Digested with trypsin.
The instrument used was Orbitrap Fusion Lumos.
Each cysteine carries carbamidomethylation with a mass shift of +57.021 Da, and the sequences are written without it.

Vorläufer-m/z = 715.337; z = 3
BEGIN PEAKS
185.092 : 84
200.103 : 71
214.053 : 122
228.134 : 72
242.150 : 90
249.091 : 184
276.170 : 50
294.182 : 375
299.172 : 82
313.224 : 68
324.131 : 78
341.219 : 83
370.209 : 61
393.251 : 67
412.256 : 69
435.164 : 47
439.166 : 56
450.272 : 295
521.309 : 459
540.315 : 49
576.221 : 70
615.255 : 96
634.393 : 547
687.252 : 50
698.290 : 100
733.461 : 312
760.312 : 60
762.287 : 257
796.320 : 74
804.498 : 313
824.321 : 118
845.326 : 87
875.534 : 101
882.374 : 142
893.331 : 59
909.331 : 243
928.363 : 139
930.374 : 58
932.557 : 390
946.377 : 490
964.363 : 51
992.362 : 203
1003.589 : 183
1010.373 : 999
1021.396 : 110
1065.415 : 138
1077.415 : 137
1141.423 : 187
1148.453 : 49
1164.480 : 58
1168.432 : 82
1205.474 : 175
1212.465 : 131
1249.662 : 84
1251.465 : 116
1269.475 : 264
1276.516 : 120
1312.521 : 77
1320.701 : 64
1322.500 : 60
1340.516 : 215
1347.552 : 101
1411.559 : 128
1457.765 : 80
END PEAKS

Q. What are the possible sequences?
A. TM[+15.9949]M[+15.9949]YQHADMAGAAVIAGVFK - 0.99

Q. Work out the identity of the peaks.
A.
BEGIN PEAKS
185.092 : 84 b2-CH4SO
200.103 : 71 internal AGA
214.053 : 122 n/a
228.134 : 72 internal AGV
242.150 : 90 internal AAV
249.091 : 184 b2
276.170 : 50 y2-H2O
294.182 : 375 y2
299.172 : 82 internal GAAV
313.224 : 68 n/a
324.131 : 78 internal HAD
341.219 : 83 internal VIAG
370.209 : 61 n/a
393.251 : 67 y3
412.256 : 69 n/a
435.164 : 47 n/a
439.166 : 56 b7-H2O^2
450.272 : 295 y4
521.309 : 459 y5
540.315 : 49 n/a
576.221 : 70 internal M[+15.9949]YQH
615.255 : 96 n/a
634.393 : 547 y6
687.252 : 50 b5
698.290 : 100 n/a
733.461 : 312 y7
760.312 : 60 b6-CH4SO
762.287 : 257 n/a
796.320 : 74 n/a
804.498 : 313 y8
824.321 : 118 n/a
845.326 : 87 n/a
875.534 : 101 y9
882.374 : 142 n/a
893.331 : 59 n/a
909.331 : 243 n/a
928.363 : 139 n/a
930.374 : 58 n/a
932.557 : 390 y10
946.377 : 490 b8-CH4SO
964.363 : 51 n/a
992.362 : 203 b8-H2O
1003.589 : 183 y11
1010.373 : 999 b8
1021.396 : 110 n/a
1065.415 : 138 n/a
1077.415 : 137 b9-CH4SO
1141.423 : 187 b9
1148.453 : 49 b10-CH4SO
1164.480 : 58 n/a
1168.432 : 82 n/a
1205.474 : 175 b11-CH4SO
1212.465 : 131 b10
1249.662 : 84 y13
1251.465 : 116 b11-H2O
1269.475 : 264 b11
1276.516 : 120 b12-CH4SO
1312.521 : 77 a12
1320.701 : 64 y14
1322.500 : 60 b12-H2O
1340.516 : 215 b12
1347.552 : 101 b13-CH4SO
1411.559 : 128 b13
1457.765 : 80 y15
END PEAKS

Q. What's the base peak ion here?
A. Assignment for m/z 1010.373: b8, i.e. the first 8 residues (TMMYQHAD), charge 1+.